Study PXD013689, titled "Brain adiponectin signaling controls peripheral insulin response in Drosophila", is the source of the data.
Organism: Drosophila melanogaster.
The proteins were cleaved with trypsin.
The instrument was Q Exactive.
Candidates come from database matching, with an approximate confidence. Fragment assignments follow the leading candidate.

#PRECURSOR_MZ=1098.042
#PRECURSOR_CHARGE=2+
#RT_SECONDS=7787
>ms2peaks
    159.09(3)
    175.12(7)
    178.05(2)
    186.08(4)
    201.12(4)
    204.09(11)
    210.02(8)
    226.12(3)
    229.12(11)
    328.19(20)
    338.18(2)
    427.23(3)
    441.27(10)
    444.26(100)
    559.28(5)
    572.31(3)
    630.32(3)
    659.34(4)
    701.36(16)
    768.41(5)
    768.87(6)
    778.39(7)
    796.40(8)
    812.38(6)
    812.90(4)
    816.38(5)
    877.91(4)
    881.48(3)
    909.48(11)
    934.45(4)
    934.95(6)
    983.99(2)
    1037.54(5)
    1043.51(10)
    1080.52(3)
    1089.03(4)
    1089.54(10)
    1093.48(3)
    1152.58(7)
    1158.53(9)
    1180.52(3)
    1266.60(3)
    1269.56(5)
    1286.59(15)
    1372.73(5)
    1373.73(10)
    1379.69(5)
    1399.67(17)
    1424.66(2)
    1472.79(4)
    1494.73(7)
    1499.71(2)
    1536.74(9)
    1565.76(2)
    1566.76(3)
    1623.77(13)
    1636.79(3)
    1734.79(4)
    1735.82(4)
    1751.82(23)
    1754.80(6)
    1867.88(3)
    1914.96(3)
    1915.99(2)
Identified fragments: 175.12 [y1 +R], 444.26 [y4 +PAT], 559.28 [y5 +D], 630.32 [y6 +A], 701.36 [y7 +A], 816.38 [y8 +D], 1043.51 [y10 +NI], 1158.53 [y11 +D], 1286.59 [y12 +Q], 1399.67 [y13 +L], 1536.74 [y14 +H], 768.87 [y14++], 1623.77 [y15 +S], 812.38 [y15++], 1754.80 [y16 +M], 877.91 [y16++], 1867.88 [y17 +L], 934.45 [y17++], 983.99 [y18++ +V], 229.12 [b2 +DL], 328.19 [b3 +V], 441.27 [b4 +L], 572.31 [b5 +M], 659.34 [b6 +S], 796.40 [b7 +H], 909.48 [b8 +L], 1037.54 [b9 +Q], 1266.60 [b11 +DN], 1379.69 [b12 +I], 1494.73 [b13 +D], 1565.76 [b14 +A], 1636.79 [b15 +A], 1751.82 [b16 +D], 427.23 [y4-NH3], 1269.56 [y12-NH3], 778.39 [b7-H2O], 1734.79 [b16-NH3], 201.12 [a2], 768.41 [a7], 881.48 [a8], 1089.03 [precursor-H2O++], 1089.54 [precursor-NH3++], 338.18 [internal SHL], 934.95 [y17++ iso1], 1566.76 [b14 iso1]
Assignment: DLVLMSHLQDNIDAADPATR
Certainty: near certain
Chemical formula: C92H151N27O33S | Share of listed intensity explained: 83% | Cleavages seen: 16 of 19 | Measured neutral mass: 2194.069 Da | Residues whose order the peaks leave open: D1-L2, P17-T19